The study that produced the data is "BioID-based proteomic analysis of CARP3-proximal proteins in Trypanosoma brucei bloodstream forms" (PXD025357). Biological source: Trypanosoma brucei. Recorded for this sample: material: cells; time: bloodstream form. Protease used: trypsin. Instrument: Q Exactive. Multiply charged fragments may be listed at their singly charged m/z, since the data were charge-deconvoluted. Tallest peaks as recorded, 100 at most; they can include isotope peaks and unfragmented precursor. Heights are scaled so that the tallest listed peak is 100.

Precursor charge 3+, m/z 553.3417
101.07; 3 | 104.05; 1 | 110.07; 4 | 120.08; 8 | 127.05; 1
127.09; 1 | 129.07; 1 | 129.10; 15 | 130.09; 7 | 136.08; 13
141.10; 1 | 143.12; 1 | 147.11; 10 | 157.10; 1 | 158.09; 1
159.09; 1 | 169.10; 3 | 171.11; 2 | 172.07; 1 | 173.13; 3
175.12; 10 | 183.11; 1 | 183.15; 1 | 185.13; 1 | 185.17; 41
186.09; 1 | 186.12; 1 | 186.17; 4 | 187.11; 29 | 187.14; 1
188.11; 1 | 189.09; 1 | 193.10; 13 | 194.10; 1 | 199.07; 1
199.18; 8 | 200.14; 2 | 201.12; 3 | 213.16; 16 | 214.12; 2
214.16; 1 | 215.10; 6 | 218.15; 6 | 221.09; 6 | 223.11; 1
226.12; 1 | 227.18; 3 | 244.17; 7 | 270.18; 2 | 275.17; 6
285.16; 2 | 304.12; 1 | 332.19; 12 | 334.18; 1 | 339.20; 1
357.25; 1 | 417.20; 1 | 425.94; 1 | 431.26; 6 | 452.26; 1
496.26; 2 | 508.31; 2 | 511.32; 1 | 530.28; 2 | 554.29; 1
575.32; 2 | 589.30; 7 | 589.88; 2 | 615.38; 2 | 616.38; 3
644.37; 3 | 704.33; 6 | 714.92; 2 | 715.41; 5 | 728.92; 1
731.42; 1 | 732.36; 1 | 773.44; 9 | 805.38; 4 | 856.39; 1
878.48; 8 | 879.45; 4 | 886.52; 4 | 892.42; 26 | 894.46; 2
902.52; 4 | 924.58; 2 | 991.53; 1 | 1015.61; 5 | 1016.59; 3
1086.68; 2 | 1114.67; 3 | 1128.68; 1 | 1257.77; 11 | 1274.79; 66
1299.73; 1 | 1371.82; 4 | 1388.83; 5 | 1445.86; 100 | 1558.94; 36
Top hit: VLGNPPRPLVAIVGGAK
Match confidence: almost certain
Lower-ranked matches: none
PTMs: none
Calculated monoisotopic mass: 1657.0039 Da
Precursor error: -0.4 ppm
Bond coverage: 12 of 16
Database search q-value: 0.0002
Precursor neutral mass: 1657.003 Da
Residues whose order the peaks leave open: P5-R7, P8-V10
Fragment matches: 1445.86: y15, 1274.79: y13, 185.17: a2, 1558.94: y16, 213.16: b2, 129.10: y1-H2O, 332.19: y4, 1257.77: y13-NH3, 147.11: y1, 130.09: y1-NH3, 275.17: y3, 218.15: y2, 431.26: y5, 1388.83: y14, 1371.82: y14-NH3, 186.17: a2 M+1, 201.12: y2-NH3, 101.07: GA-CO internal, 1114.67: b11, 270.18: b3, 171.11: LG internal, 615.38: y7, 924.58: y10, 714.92: y15-NH3^2, 214.12: VGG internal, 1086.68: a11, 200.14: y2-H2O, 285.16: LGN internal, 129.07: GA internal, 185.13: AI internal, 157.10: VG internal, 172.07: GN internal, 186.09: GGA internal, 214.16: b2 M+1, 143.12: LG-CO internal